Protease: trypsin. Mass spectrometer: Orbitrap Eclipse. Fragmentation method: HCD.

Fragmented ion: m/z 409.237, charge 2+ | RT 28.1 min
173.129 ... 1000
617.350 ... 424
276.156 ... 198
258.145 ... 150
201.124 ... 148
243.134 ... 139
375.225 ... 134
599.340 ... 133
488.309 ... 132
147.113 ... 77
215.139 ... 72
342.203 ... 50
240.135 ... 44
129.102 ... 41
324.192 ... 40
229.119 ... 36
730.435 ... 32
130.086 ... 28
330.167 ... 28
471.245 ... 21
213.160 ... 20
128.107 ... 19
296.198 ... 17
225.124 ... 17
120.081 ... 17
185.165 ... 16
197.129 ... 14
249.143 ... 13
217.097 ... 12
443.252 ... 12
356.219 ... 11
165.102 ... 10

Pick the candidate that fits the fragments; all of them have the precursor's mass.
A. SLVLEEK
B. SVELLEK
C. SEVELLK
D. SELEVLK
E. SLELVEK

E, namely SLELVEK. How many b and y ions does each candidate match? 5 for A, 3 for B, 2 for C, 4 for D and 9 for E.

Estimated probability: 99%
Peak labels:
| m/z | ion |
|---|---|
| 129.10 | y1-H2O+ |
| 130.09 | y1-NH3+ |
| 147.11 | y1+ |
| 173.13 | a2+ |
| 185.17 | int LV-CO |
| 201.12 | b2+ |
| 213.16 | int LV |
| 215.14 | int LE-CO |
| 225.12 | int LE-H2O |
| 229.12 | int VE |
| 243.13 | int LE |
| 258.15 | y2-H2O+ |
| 276.16 | y2+ |
| 324.19 | int ELV-H2O |
| 330.17 | b3+ |
| 342.20 | int ELV |
| 356.22 | int LEL |
| 375.23 | y3+ |
| 443.25 | b4+ |
| 471.25 | int ELVE |
| 488.31 | y4+ |
| 599.34 | y5-H2O+ |
| 617.35 | y5+ |
| 730.44 | y6+ |